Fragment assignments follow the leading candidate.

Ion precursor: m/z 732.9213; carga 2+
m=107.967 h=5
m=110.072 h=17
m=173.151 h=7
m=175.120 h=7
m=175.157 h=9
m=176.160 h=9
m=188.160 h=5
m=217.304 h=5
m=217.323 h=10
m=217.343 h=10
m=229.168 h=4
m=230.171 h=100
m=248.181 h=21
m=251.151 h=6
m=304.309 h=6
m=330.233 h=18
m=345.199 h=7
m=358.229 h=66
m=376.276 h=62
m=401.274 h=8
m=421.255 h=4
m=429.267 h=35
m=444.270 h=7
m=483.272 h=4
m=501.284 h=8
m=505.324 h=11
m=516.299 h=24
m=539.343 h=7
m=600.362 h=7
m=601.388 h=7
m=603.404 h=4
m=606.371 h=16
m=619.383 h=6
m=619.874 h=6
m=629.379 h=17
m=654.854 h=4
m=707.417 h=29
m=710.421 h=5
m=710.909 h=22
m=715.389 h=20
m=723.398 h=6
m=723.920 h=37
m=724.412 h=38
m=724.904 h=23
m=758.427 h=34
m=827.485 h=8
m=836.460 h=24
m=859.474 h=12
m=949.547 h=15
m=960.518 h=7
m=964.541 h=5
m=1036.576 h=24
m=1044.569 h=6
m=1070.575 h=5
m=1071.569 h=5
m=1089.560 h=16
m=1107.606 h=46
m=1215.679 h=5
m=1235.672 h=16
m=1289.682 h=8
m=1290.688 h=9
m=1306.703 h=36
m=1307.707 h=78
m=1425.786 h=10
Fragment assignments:
mz,ion
230.17,whole tag
330.23,a1+
358.23,b1+
376.28,y1+
401.27,a2+
429.27,b2+
505.32,y2+
516.30,b3+
601.39,a4+
606.37,y3+
629.38,b4+
707.42,y4+
723.92,precursor-H2O++
724.41,precursor-NH3++
758.43,b5+
836.46,y5+
859.47,b6+
949.55,y6+
960.52,b7+
1036.58,y7+
1089.56,b8+
1107.61,y8+
Proposed peptides:
* [+229.1629]-QASLETTEK[+229.1629] (99%)
Modifications: a TMT 6/10/11-plex tag on the N-terminus and a TMT 6/10/11-plex tag on K9
Theoretical neutral mass: 1463.8237 Da
Intensity explained: 59%
Cleavages seen: 8 of 8
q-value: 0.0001
Species: Rattus norvegicus
Measured neutral mass: 1463.828 Da
Residues the ladder does not order: none

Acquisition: Species: Rattus norvegicus. Experimental condition: material: adenohypophysis; multiplexed conditions: negative control and GnRH (gonadorelin) treated. The protease here was trypsin. MS2 spectra: HCD, acquired on Q Exactive HF.